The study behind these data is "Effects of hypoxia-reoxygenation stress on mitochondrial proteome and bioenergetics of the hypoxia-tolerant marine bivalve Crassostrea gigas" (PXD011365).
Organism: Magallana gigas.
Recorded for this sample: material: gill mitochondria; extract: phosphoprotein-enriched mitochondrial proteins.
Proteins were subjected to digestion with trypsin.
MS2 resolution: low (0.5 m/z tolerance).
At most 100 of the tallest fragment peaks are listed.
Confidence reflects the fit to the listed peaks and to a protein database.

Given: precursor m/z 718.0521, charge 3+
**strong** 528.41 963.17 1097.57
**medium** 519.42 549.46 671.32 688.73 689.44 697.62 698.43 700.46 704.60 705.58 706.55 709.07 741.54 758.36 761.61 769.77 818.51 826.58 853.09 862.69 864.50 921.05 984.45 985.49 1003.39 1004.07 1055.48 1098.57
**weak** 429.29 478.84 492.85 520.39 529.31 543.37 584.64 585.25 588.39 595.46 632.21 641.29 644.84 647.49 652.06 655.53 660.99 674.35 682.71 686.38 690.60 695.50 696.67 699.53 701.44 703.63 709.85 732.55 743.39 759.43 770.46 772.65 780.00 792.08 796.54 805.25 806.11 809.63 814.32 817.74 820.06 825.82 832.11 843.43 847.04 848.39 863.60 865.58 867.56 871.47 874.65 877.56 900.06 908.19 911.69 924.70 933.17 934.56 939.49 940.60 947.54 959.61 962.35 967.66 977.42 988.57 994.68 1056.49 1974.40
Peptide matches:
1) SGFDLLHTLIPSLSQNPNAK (99%)
Modifications: none; Monoisotopic mass: 2151.1324 Da; Precursor error: +1.0 ppm; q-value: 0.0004; Precursor neutral mass: 2151.134 Da; Order not shown by the fragments: S1-H7, T8-L9, P11-L13, P17-A19
Fragment annotation:
m/z 429.29: y4
m/z 543.37: y5
m/z 671.32: y6
m/z 758.36: y7
m/z 1055.48: y10
m/z 528.41: y10^2
m/z 770.46: b7
m/z 984.45: b9
m/z 492.85: b9^2
m/z 1097.57: b10
m/z 549.46: b10^2
m/z 697.62: b13^2
m/z 741.54: b14^2
m/z 862.69: b16^2
m/z 1003.39: b19^2
m/z 519.42: y10-18^2
m/z 864.50: y16-18^2
m/z 843.43: a8
m/z 759.43: y7 M+1
m/z 985.49: b9 M+1
m/z 1056.49: y10 M+1
m/z 1098.57: b10 M+1